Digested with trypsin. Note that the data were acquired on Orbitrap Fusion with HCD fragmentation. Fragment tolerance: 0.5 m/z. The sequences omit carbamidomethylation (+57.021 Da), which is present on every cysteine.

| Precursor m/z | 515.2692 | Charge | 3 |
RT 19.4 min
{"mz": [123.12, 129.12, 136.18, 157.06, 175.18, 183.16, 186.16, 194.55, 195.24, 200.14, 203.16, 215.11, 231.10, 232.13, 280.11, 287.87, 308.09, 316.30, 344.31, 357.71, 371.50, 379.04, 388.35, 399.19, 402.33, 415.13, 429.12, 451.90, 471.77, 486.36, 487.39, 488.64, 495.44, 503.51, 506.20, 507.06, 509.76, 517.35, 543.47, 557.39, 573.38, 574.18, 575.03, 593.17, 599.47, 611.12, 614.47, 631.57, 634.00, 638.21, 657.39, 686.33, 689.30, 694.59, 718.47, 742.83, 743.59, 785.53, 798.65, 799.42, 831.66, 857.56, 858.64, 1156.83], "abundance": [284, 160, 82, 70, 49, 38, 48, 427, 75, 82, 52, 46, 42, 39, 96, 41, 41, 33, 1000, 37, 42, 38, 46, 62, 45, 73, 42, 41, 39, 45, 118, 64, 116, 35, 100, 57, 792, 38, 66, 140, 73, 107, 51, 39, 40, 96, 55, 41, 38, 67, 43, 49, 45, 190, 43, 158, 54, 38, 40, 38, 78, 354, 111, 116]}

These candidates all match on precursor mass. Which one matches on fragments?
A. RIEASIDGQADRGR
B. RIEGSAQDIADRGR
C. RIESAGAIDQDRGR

Answer: B, RIEGSAQDIADRGR. A count of matched b and y ions gives 15 for A, 21 for B and 18 for C.

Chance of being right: 99%
Fragment assignments:
mz,ion
129.12,a1
175.18,y1
194.55,y3^2
200.14,b3^2
287.87,y5^2
344.31,y6^2
388.35,y3
503.51,y4
509.76,precursor-18^3
543.47,b5
557.39,y5-17
573.38,y11^2
614.47,b6
638.21,y12^2
694.59,y13^2
857.56,b8
858.64,b8 13C
1156.83,b11